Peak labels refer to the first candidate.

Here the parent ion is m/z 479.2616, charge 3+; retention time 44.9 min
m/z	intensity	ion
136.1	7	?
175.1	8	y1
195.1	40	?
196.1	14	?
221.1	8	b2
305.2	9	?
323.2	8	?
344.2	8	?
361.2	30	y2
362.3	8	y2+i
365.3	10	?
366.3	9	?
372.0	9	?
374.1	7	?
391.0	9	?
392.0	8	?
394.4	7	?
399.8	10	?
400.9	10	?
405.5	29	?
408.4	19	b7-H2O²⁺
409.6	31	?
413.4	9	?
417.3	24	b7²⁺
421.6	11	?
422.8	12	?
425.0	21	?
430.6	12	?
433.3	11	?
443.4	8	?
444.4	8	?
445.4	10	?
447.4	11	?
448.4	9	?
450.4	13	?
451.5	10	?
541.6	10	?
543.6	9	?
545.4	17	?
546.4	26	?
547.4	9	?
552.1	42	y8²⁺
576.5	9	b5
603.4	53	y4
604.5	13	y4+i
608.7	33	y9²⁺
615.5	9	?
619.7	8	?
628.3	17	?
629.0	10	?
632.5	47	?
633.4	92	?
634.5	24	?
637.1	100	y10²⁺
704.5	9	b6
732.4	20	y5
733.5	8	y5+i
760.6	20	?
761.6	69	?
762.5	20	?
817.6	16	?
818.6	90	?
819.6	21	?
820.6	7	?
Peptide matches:
#1 YGLKNKEELWR (prob. 99%)
PTMs: none; Precursor error: +0.7 ppm; Bond coverage: 8 of 10; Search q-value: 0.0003; From protein: Small ribosomal subunit protein uS4 (rps4, A0A558G966); Protein's organism: Haloferax volcanii; Precursor neutral mass: 1434.763 Da

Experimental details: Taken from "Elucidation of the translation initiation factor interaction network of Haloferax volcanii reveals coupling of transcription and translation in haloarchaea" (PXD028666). Taxon: Haloferax volcanii. The study maps the protein-protein interaction network of archaeal translation initiation factors and RNA polymerase subunits in Haloferax volcanii. N-terminally His6-tagged baits were overproduced in deletion or wild-type strains, affinity isolated under high salt, and co-isolated proteins identified by LC-MS/MS, with DHFR-overproducing and empty-vector strains as negative controls, in three biological replicates. Sample conditions: material: cytoplasmic extract, nickel affinity eluate; extract: His6-tag co-affinity isolation, tryptic digest. The digest was prepared with trypsin. Mass spectrometer LTQ Orbitrap Velos, fragmentation CID. Low-resolution MS/MS; allow 0.5 m/z on fragment masses.